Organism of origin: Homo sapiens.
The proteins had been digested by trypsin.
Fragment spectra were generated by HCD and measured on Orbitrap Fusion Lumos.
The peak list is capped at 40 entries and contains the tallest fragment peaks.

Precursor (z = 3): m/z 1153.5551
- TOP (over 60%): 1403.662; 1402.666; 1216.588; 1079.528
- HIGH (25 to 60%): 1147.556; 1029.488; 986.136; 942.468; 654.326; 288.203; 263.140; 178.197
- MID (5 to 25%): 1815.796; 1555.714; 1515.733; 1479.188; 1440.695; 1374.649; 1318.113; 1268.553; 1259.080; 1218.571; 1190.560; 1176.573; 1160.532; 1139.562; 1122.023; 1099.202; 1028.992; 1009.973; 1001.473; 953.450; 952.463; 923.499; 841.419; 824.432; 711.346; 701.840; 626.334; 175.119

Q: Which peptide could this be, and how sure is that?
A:
- YPIEHGIITN[Deamidated]WDDMEKIWHHTFYNELR - very likely

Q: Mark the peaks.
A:
175.119,y1
288.203,y2
841.419,y6
942.468,y7
1079.528,y8
1216.588,y9
1402.666,y10
701.840,y10^2
1515.733,y11
952.463,y14^2
1009.973,y15^2
1160.532,y17^2
1268.553,y19^2
923.499,b8
1139.562,b10
1440.695,b12
1555.714,b13
1815.796,b15
1028.992,b17^2
1122.023,b18^2
1190.560,b19^2
1259.080,b20^2
1001.473,y15-NH3^2
654.326,b11-H2O^2
1374.649,b22-NH3^2
1147.556,precursor-H2O^3
1029.488,b17^2 isotope
1403.662,y10 isotope

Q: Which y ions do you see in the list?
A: y1, y2, y6, y7, y8, y9, y10, y11, y14, y15, y17 and y19.

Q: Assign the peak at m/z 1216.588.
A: The signal at m/z 1216.588 is annotated y9: the last 9 residues (HHTFYNELR), charge 1+.